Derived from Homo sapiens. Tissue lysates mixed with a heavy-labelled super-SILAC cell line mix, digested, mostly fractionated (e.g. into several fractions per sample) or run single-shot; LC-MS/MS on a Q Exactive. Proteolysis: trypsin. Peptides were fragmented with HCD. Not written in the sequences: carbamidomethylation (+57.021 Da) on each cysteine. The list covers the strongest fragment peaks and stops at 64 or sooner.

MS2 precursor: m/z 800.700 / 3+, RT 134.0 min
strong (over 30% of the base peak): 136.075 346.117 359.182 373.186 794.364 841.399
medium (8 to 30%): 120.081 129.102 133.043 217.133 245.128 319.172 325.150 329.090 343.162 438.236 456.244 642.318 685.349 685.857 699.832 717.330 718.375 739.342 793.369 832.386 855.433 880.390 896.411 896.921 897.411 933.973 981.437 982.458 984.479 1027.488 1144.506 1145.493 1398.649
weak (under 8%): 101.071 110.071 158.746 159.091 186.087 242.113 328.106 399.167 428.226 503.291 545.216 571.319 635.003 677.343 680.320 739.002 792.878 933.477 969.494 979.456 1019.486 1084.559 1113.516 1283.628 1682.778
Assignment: QGCPFQPWDGLEEHSQALSGR isolated at M+1
Reliability: 90%
Chemical formula: C103H151N31O34S
Calculated mass: 2398.0760 Da
Backbone bonds with an ion: 12 of 20
Source protein: DNA dC->dU-editing enzyme APOBEC-3B (APOBEC3B, Q9UH17)
Position in protein: 352-372
Species: Homo sapiens
Order not fixed by the main ion series: Q1-G2, P4-Q6, G10-L11, S15-Q16, A17-L18, S19-R21
Matched peaks: y15++ (841.399) | internal-PFQ (373.186) | b3 (346.117) | precursor-H2O+++ (794.364) | y16-NH3++ (896.921) | y18++ (1027.488) | imm C(cam) (133.043) | internal-PF-CO (217.133) | b3-NH3 (329.090) | y7 (718.375) | internal-PF (245.128) | y12++ (642.318) | imm F (120.081) | y15-H2O++ (832.386) | y9 (984.479) | y8 (855.433) | y13++ (699.832) | y13 (1398.649) | y16-H2O++ (896.411) | y3 (319.172) | internal-PWD (399.167) | b3-H2O (328.106) | imm H (110.071) | b2 (186.087) | y10 (1113.516) | y12 (1283.628) | a1 (101.071) | imm W (159.091) | y8++ (428.226) | y14++ (792.878) | y5 (503.291)